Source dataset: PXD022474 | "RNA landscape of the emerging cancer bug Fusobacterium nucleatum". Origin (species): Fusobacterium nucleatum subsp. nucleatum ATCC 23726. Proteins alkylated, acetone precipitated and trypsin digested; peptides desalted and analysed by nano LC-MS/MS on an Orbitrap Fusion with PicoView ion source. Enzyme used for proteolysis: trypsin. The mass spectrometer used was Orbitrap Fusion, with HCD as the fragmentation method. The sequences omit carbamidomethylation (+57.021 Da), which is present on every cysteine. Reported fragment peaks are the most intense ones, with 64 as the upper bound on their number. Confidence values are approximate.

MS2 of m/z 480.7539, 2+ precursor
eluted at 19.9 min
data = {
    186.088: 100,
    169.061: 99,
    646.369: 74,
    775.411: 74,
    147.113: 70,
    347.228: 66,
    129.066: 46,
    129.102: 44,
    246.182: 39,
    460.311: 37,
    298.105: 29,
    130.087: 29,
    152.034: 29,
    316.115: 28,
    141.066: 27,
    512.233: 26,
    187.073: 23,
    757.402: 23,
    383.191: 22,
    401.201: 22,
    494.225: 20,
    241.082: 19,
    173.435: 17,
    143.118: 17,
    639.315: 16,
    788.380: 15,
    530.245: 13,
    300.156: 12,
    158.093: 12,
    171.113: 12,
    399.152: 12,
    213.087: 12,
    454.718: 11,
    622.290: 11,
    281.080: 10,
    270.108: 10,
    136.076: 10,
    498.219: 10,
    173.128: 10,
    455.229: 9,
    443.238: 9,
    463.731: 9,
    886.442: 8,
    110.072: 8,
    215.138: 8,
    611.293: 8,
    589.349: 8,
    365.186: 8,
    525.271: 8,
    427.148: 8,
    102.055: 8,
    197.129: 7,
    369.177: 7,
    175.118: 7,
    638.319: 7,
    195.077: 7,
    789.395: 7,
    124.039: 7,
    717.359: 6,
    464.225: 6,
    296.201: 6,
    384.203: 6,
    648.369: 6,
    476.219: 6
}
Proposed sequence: GQEGEITVK
How sure: 0.99
Modified residues: none | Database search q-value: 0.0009 | From protein: Trigger factor (tig, Q8R5Z2) | Location: 209-217 | Organism: Fusobacterium nucleatum
Peak assignments: 102.055 = imm. E, 129.102 = y_1-H2O, 130.087 = y_1-NH3, 147.113 = y_1, 158.093 = a_2, 169.061 = b_2-NH3, 186.088 = b_2, 187.073 = internal EG, 197.129 = internal IT-H2O, 215.138 = internal IT, 246.182 = y_2, 298.105 = b_3-NH3, 300.156 = internal GEI, 316.115 = internal EGE, 347.228 = y_3, 401.201 = internal GEIT, 443.238 = y_8-H2O²⁺, 460.311 = y_4, 589.349 = y_5, 646.369 = y_6, 757.402 = y_7-H2O, 775.411 = y_7, 886.442 = y_8-NH3